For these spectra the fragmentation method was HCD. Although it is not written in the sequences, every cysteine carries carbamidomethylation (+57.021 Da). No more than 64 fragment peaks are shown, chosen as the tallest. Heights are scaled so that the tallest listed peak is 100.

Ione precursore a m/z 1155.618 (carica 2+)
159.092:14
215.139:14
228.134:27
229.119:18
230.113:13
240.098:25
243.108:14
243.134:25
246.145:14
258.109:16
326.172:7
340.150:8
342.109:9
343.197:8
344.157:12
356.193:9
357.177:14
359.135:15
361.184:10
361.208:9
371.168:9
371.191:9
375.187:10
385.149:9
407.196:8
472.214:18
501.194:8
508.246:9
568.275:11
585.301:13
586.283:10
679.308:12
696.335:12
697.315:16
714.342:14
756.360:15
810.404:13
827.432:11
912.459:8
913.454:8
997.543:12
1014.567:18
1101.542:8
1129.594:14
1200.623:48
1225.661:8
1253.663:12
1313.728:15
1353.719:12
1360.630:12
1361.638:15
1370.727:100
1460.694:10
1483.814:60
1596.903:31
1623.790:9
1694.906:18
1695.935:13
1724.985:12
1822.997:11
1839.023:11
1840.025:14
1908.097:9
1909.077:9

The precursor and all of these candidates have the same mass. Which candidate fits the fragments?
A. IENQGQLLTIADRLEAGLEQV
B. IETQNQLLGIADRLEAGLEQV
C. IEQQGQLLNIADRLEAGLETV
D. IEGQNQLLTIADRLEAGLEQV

B, peptide IETQNQLLGIADRLEAGLEQV. b and y ions matched in the spectrum: 11 for A, 18 for B, 2 for C and 10 for D.

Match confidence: 0.99
Fragment assignments: 215.139 = a(2) | 228.134 = y(2)-H2O | 229.119 = y(2)-NH3 | 230.113 = int. TQ | 240.098 = int. EQ-H2O | 243.108 = int. QN | 243.134 = b(2) | 246.145 = y(2) | 258.109 = int. EQ | 326.172 = b(3)-H2O | 344.157 = int. TQN | 356.193 = int. NQL | 357.177 = y(3)-H2O | 371.168 = int. QNQ | 371.191 = int. LEQ | 375.187 = y(3) | 472.214 = int. TQNQ | 568.275 = b(5)-H2O | 586.283 = b(5) | 696.335 = b(6)-H2O | 697.315 = b(6)-NH3 | 714.342 = b(6) | 810.404 = b(7)-NH3 | 827.432 = b(7) | 997.543 = b(9) | 1014.567 = y(9) | 1129.594 = y(10) | 1200.623 = y(11) | 1313.728 = y(12) | 1353.719 = y(13)-NH3 | 1370.727 = y(13) | 1483.814 = y(14) | 1596.903 = y(15) | 1694.906 = b(15) | 1724.985 = y(16) | 1822.997 = b(17) | 1839.023 = y(17) | 1840.025 = y(17) isotope